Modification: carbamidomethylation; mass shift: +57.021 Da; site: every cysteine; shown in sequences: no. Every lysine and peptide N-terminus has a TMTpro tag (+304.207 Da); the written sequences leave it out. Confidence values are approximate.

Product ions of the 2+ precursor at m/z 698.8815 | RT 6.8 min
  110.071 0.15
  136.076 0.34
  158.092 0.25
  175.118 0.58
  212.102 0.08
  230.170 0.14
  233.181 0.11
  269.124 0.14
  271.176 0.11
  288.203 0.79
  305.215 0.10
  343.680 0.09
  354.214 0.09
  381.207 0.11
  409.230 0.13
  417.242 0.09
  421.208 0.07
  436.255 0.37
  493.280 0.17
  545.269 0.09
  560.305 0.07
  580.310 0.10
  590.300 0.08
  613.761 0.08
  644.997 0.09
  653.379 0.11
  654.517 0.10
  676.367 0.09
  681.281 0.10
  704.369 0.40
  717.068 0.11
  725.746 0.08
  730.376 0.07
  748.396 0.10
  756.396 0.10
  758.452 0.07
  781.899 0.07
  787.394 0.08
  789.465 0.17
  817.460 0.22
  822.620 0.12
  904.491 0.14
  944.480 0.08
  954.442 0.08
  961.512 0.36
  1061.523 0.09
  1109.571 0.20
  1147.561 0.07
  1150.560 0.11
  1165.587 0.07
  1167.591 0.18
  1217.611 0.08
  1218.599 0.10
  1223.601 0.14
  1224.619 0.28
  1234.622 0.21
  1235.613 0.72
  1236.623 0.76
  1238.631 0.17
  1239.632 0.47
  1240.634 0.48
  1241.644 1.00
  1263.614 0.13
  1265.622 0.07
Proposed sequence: MGPNIYELR [very high]
PTMs: only the fixed ones | Chemical formula: C56[13C]7H102N14[15N]2O17S | Precursor mass error: -1.5 ppm | Share of listed intensity explained: 39% | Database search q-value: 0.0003 | Taxon: Homo sapiens | Precursor neutral mass: 1395.748 Da
Peak assignments: {"y2": 288.203, "y1": 175.118, "b4": 704.369, "b1": 436.255, "y8": 961.512, "immonium Y": 136.076, "y1-NH3": 158.092, "b5": 817.460, "b7": 1109.571, "a5": 789.465, "b2": 493.280, "int GPN": 269.124, "y7": 904.491, "y2-NH3": 271.176, "cleaved tag": 305.215, "y4": 580.310, "y5-NH3": 676.367, "y3": 417.242, "y8-NH3": 944.480, "int PNIYEL": 730.376}

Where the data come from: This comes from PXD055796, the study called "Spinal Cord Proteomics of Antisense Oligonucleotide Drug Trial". Organism(s): Homo sapiens. Experimental condition: run type: fraction series; material: spinal cord tissue; extract: high-pH reversed-phase peptide fraction; fraction: 87. Enzymatic digestion was performed using trypsin. Instrument: Orbitrap Astral (fragmentation by HCD).